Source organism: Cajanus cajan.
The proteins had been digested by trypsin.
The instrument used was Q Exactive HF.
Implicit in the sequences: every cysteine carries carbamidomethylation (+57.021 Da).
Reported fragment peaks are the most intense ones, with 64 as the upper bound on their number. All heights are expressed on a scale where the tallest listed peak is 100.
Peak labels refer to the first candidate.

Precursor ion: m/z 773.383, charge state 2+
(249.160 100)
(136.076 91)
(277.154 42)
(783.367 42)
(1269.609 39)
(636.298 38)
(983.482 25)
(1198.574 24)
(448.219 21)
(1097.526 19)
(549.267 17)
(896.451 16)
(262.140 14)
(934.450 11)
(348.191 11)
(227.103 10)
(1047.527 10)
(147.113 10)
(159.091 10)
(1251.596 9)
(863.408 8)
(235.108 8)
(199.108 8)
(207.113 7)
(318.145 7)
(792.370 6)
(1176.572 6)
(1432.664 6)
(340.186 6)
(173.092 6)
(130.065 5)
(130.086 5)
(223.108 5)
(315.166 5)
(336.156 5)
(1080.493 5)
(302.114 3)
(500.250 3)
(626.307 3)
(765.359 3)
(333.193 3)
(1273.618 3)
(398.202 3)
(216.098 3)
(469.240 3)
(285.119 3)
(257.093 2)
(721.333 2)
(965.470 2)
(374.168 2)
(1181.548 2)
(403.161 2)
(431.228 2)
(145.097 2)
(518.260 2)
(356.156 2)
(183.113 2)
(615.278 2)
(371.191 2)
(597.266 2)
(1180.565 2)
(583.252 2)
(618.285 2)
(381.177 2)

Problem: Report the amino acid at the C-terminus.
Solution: That is lysine (K).

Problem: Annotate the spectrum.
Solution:
147.113 → y1 +K
262.140 → y2 +D
448.219 → y3 +W
549.267 → y4 +T
636.298 → y5 +S
783.367 → y6 +F
896.451 → y7 +L
983.482 → y8 +S
1097.526 → y9 +N
1198.574 → y10 +T
1269.609 → y11 +A
1432.664 → y12 +Y
277.154 → b2 +LY
348.191 → b3 +A
130.086 → y1-NH3
618.285 → y5-H2O
765.359 → y6-H2O
965.470 → y8-H2O
1080.493 → y9-NH3
1180.565 → y10-H2O
1181.548 → y10-NH3
1251.596 → y11-H2O
626.307 → y11-H2O 2+
431.228 → b4-H2O
249.160 → a2
145.097 → int. AT-CO
173.092 → int. AT
207.113 → int. YA-CO
216.098 → int. TN
235.108 → int. YA
302.114 → int. WD
315.166 → int. NSL
318.145 → int. YAT-H2O
336.156 → int. YAT
374.168 → int. ATNS
403.161 → int. TWD
136.076 → imm Y
159.091 → imm W

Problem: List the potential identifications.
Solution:
#1 LYATNSLFSTWDK (99%)
Probably co-isolated: WSPELAAACEVWK, charge 2, m/z 773.87; its peaks: y2 333.193, y5 721.333, y6 792.370, y7 863.408, y8 934.450, y9 1047.527, y10 1176.572, y11 1273.618